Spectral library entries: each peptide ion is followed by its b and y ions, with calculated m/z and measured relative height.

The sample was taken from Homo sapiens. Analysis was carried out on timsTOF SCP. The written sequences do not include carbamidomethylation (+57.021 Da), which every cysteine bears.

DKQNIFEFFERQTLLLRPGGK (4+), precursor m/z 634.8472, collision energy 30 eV
• 358.208  64 "y4"
• 372.188  75 "b3"
• 438.217  100 "b7²⁺"
• 486.231  36 "b4"
• 514.310  74 "y5"
• 599.315  29 "b5"
• 619.888  62 "y11²⁺"
• 627.394  37 "y6"
• 740.478  51 "y7"
• 746.383  18 "b6"
• 757.944  33 "y13²⁺"
• 831.478  6 "y14²⁺"
• 954.609  29 "y9"
• 969.533  46 "y16²⁺"

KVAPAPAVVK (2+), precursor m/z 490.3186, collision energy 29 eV
• 228.171  20 "b2"
• 246.181  29 "y2"
• 299.208  24 "b3"
• 345.250  29 "y3"
• 396.261  21 "b4"
• 416.287  25 "y4"
• 467.298  11 "b5"
• 513.340  40 "y5"
• 564.350  16 "b6"
• 584.377  29 "y6"
• 635.388  28 "b7"
• 681.429  51 "y7"
• 734.456  42 "b8"
• 752.466  100 "y8"
• 833.524  13 "b9"
• 851.535  35 "y9"

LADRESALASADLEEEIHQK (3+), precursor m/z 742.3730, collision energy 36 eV
• 275.171  56 "y2"
• 336.669  66 "b6²⁺"
• 372.188  53 "b7²⁺"
• 392.203  57 "y6²⁺"
• 412.230  100 "y3"
• 428.730  58 "b8²⁺"
• 456.725  59 "y7²⁺"
• 464.248  54 "b9²⁺"
• 507.764  45 "b10²⁺"
• 513.267  27 "y8²⁺"
• 525.314  58 "y4"
• 543.283  55 "b11²⁺"
• 570.780  71 "y9²⁺"
• 585.299  14 "b5"
• 600.796  58 "b12²⁺"
• 606.299  58 "y10²⁺"
• 649.815  52 "y11²⁺"
• 654.357  71 "y5"
• 657.338  50 "b13²⁺"
• 672.331  32 "b6"
• 685.333  36 "y12²⁺"
• 741.875  50 "y13²⁺"
• 743.368  65 "b7"
• 783.400  35 "y6"
• 856.452  43 "b8"
• 912.442  55 "y7"
• 927.489  45 "b9"
• 975.974  49 "b18²⁺"
• 1014.521  20 "b10"
• 1025.526  34 "y8"
• 1040.003  56 "b19²⁺"
• 1140.553  17 "y9"
• 1200.585  25 "b12"
• 1298.622  24 "y11"
• 1442.712  12 "b14"

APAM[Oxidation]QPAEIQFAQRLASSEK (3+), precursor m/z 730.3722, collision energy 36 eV
• 276.155  82 "y2"
• 387.170  100 "b4"
• 450.219  62 "y4"
• 515.228  52 "b5"
• 521.257  66 "y5"
• 612.281  44 "b6"
• 632.836  40 "y11²⁺"
• 683.318  94 "b7"
• 689.378  98 "y12²⁺"
• 789.418  56 "y14²⁺"
• 812.361  41 "b8"
• 837.944  50 "y15²⁺"
• 901.973  89 "y16²⁺"
• 918.500  62 "y8"
• 975.491  38 "y17²⁺"
• 1011.010  56 "y18²⁺"
• 1136.606  23 "y10"

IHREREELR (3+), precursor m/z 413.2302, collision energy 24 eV
• 288.203  40 "y2"
• 351.698  52 "y5²⁺"
• 407.251  39 "b3"
• 411.222  49 "b6²⁺"
• 416.220  62 "y6²⁺"
• 417.246  35 "y3"
• 475.744  56 "b7²⁺"
• 494.270  51 "y7²⁺"
• 532.286  100 "b8²⁺"
• 536.294  24 "b4"
• 546.288  65 "y4"
• 562.800  44 "y8²⁺"
• 702.389  36 "y5"
• 1063.564  5 "b8"

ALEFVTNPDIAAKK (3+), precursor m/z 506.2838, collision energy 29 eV
• 275.208  59 "y2"
• 314.171  85 "b3"
• 346.245  63 "y3"
• 417.282  34 "y4"
• 428.748  87 "y8²⁺"
• 461.239  25 "b4"
• 479.272  74 "y9²⁺"
• 528.806  52 "y10²⁺"
• 530.366  37 "y5"
• 560.308  60 "b5"
• 645.393  100 "y6"
• 661.356  41 "b6"
• 666.862  66 "y12²⁺"
• 742.446  50 "y7"
• 856.489  28 "y8"
• 957.536  71 "y9"
• 1056.605  54 "y10"

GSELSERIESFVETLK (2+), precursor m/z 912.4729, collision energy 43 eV
• 361.245  97 "y3"
• 490.287  100 "y4"
• 759.363  66 "b7"
• 823.456  49 "y7"
• 1235.590  48 "b11"

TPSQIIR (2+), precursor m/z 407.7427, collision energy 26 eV
• 401.287  45 "y3"
• 414.198  52 "b4"
• 527.282  100 "b5"
• 529.346  72 "y4"
• 616.378  9 "y5"
• 713.430  95 "y6"

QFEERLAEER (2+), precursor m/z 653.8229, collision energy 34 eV
• 304.162  100 "y2"
• 504.241  40 "y4"
• 534.219  57 "b4"
• 617.325  70 "y5"
• 874.442  52 "b7"
• 1003.484  6 "b8"
• 1132.527  44 "b9"

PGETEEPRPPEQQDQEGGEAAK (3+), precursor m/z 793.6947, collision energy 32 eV
• 284.124  71 "b3"
• 643.257  69 "b6"
• 740.310  71 "b7"
• 789.374  100 "y8"
• 795.855  71 "b14²⁺"
• 868.914  48 "y16²⁺"
• 933.435  68 "y17²⁺"
• 1048.480  79 "y19²⁺"
• 1113.001  70 "y20²⁺"

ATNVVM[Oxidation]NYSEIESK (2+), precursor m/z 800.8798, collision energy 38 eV
• 287.135  31 "b3"
• 363.187  60 "y3"
• 386.203  100 "b4"
• 476.271  39 "y4"
• 485.272  53 "b5"
• 692.346  25 "y6"
• 746.350  42 "b7"
• 855.409  12 "y7"
• 909.413  22 "b8"
• 969.452  25 "y8"
• 1116.488  45 "y9"
• 1215.556  31 "y10"
• 1314.625  36 "y11"

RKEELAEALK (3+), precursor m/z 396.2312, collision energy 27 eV
• 260.197  31 "y2"
• 272.148  29 "b4²⁺"
• 285.203  100 "b2"
• 328.690  61 "b5²⁺"
• 331.234  46 "y3"
• 414.246  45 "b3"
• 428.730  72 "b7²⁺"
• 460.277  45 "y4"
• 464.248  58 "b8²⁺"
• 531.314  34 "y5"
• 543.289  29 "b4"
• 644.398  36 "y6"
• 656.373  75 "b5"
• 727.410  28 "b6"
• 856.452  32 "b7"
• 927.489  37 "b8"

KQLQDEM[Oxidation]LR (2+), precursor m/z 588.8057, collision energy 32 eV
• 257.161  58 "b2"
• 370.245  84 "b3"
• 435.238  100 "y3"
• 564.281  81 "y4"
• 613.330  59 "b5"
• 679.308  51 "y5"
• 742.373  68 "b6"
• 807.367  56 "y6"
• 889.408  41 "b7"
• 920.451  67 "y7"
• 1048.509  65 "y8"